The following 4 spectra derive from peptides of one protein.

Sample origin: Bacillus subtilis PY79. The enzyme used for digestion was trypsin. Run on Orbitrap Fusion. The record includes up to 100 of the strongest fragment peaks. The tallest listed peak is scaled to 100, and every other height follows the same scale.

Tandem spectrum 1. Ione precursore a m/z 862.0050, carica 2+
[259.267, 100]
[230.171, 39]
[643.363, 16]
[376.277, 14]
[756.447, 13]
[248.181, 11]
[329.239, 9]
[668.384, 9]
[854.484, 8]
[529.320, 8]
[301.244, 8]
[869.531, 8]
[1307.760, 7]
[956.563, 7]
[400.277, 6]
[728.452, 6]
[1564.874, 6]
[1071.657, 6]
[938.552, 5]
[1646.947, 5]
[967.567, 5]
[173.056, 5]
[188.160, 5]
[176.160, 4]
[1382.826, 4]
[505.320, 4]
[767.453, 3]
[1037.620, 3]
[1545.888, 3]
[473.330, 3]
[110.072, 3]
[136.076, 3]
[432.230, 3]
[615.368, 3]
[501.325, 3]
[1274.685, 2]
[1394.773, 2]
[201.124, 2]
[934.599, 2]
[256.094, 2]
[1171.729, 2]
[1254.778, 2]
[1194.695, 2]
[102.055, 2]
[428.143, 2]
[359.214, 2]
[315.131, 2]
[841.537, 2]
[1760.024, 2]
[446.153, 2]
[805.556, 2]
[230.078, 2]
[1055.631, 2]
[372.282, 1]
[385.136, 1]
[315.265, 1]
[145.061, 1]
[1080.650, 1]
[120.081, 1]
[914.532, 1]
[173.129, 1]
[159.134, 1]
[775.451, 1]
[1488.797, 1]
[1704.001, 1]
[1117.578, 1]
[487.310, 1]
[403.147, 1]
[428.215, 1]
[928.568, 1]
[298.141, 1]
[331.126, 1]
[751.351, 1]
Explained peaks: y1 at 376.277, y2 at 505.320, y3 at 668.384, y4 at 767.453, y5 at 854.484, y6 at 967.567, y7 at 1080.650, y8 at 1194.695, y10 at 1394.773, b1 at 329.239, b2 at 400.277, b3 at 529.320, b4 at 643.363, b5 at 756.447, b6 at 869.531, b7 at 956.563, b8 at 1055.631, y2-H2O at 487.310, b7-H2O at 938.552, b8-H2O at 1037.620, a1 at 301.244, a2 at 372.282, a3 at 501.325, a4 at 615.368, a5 at 728.452, a6 at 841.537, a7 at 928.568, int(AEN) at 315.131, int(AENL) at 428.215, Imm-E at 102.055, Imm-Y at 136.076, whole tag at 230.171
Match: (+229.16)-VAENLLSVYEK(+229.16)
Probability: 99%
Close rivals: nothing close

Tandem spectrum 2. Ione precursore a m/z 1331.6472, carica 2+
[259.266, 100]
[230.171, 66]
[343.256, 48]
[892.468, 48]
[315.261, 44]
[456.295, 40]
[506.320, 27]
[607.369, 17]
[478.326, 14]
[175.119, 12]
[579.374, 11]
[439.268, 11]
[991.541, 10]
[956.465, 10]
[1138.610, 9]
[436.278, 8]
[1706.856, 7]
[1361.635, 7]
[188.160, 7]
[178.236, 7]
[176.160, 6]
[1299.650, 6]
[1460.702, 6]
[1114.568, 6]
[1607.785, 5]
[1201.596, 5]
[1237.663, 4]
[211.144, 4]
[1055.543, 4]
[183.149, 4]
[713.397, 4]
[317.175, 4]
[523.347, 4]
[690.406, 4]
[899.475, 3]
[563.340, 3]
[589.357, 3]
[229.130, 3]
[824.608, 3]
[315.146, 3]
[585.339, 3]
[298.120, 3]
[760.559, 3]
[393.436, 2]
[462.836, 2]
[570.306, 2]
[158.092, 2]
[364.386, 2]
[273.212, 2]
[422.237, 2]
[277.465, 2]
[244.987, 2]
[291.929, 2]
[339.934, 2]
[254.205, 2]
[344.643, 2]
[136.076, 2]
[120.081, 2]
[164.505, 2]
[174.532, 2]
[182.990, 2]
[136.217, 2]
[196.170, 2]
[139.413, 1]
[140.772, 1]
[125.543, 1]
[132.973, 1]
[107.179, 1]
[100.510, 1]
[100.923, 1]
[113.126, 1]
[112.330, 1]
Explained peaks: y1 at 175.119, y4 at 456.295, y5 at 585.339, y6 at 713.397, y7 at 899.475, y9 at 1114.568, y10 at 1201.596, y11 at 1361.635, y12 at 1460.702, y13 at 1607.785, b1 at 343.256, b2 at 506.320, b3 at 607.369, b6 at 956.465, b7 at 1055.543, y1-NH3 at 158.092, y2-NH3 at 229.130, y4-NH3 at 439.268, b3-H2O at 589.357, b4-CH4SO at 690.406, b6-CH4SO at 892.468, b7-CH4SO at 991.541, b8-CH4SO at 1138.610, a1 at 315.261, a2 at 478.326, a3 at 579.374, p-CH4SO++ at 1299.650, int(PL-CO) at 183.149, int(PL) at 211.144, int(QW) at 315.146, Imm-F at 120.081, Imm-Y at 136.076, whole tag at 230.171
Match: (+229.16)-LYTM(+15.99)SDVFVC(+57.02)SSQWQEPLAR
Probability: 99%
Close rivals: nothing close

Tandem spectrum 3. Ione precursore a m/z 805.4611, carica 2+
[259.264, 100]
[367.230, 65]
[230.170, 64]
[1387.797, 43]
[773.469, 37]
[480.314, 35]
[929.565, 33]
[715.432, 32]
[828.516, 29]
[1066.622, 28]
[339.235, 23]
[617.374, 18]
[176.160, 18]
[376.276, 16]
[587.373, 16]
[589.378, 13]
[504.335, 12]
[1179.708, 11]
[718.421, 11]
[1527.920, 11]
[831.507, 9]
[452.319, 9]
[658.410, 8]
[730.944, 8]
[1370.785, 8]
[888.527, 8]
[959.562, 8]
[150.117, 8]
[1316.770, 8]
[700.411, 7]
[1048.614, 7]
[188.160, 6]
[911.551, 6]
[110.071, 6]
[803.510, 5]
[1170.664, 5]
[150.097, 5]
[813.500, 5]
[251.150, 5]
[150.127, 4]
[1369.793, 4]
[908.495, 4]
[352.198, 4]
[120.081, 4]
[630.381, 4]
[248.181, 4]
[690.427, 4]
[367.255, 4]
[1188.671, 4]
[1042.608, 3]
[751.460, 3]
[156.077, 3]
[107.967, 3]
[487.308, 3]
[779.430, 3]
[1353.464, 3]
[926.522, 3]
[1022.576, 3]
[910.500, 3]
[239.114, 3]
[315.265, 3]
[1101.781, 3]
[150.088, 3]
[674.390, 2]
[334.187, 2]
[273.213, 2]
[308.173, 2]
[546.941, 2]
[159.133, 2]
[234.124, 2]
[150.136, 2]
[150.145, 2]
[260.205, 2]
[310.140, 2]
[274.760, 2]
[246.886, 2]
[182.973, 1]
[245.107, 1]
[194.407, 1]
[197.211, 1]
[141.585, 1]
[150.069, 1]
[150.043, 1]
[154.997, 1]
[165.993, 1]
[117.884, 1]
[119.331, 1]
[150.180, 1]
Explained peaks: y1 at 376.276, y2 at 504.335, y5 at 779.430, b1 at 367.230, b2 at 480.314, b3 at 617.374, b4 at 718.421, b5 at 831.507, b6 at 888.527, b7 at 959.562, y2-NH3 at 487.308, y3-CH4SO at 587.373, y4-CH4SO at 658.410, y5-CH4SO at 715.432, y6-CH4SO at 828.516, y7-CH4SO at 929.565, y8-CH4SO at 1066.622, y9-CH4SO at 1179.708, b4-H2O at 700.411, b5-H2O at 813.500, b8-CH4SO at 1042.608, b9-CH4SO at 1170.664, a1 at 339.235, a2 at 452.319, a3 at 589.378, a4 at 690.427, a5 at 803.510, p-CH4SO++ at 773.469, int(LHT-H2O) at 334.187, int(LHT) at 352.198, Imm-H at 110.071, whole tag at 230.170
Match: (+229.16)-HLHTLGAM(+15.99)QK(+229.16)
Probability: 90%
Close rivals: nothing close

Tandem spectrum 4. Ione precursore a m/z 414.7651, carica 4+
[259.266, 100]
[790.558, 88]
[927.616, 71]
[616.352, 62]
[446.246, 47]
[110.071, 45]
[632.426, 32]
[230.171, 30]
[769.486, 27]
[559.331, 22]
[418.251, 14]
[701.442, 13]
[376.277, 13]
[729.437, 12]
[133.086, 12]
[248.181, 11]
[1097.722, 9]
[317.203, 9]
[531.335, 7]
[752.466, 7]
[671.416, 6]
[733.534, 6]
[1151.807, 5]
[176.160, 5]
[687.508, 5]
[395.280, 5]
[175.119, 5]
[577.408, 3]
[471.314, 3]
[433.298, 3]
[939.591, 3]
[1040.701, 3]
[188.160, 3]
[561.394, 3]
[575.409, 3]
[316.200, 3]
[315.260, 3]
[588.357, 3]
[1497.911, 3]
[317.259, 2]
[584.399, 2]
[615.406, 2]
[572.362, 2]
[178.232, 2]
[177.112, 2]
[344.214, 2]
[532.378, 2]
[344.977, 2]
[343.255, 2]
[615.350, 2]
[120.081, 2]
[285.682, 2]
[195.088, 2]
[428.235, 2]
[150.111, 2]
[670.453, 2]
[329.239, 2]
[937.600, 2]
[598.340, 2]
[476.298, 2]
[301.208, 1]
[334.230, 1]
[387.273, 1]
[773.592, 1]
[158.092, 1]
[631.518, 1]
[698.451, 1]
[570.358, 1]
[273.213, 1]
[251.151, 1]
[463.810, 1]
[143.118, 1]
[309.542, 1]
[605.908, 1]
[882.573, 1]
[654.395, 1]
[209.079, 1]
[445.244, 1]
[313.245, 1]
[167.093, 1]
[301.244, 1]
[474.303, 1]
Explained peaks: y1 at 376.277, y2 at 733.534, y3 at 790.558, y4 at 927.616, y5 at 1040.701, y6 at 1097.722, y7++ at 605.908, b1 at 317.203, b2 at 446.246, b3 at 559.331, b4 at 616.352, b5 at 729.437, y3-NH3++ at 387.273, b2-H2O at 428.235, b4-H2O at 598.340, a2 at 418.251, a3 at 531.335, a4 at 588.357, a5 at 701.442, int(HG-CO) at 167.093, int(HG) at 195.088, int(LH) at 251.151, Imm-H at 110.071, whole tag at 230.171
Match: (+229.16)-SELGLHGK(+229.16)K(+229.16)
Probability: 99%
Close rivals: nothing close

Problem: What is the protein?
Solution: Spore coat protein SA (cotSA, P46915).

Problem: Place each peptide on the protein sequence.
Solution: SELGLHGKK (184-192), HLHTLGAMQK (244-253), LYTMSDVFVCSSQWQEPLAR (270-289), VAENLLSVYEK (365-375).

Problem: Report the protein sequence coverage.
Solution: The sequence coverage is 50 of 377 residues, equal to 13%.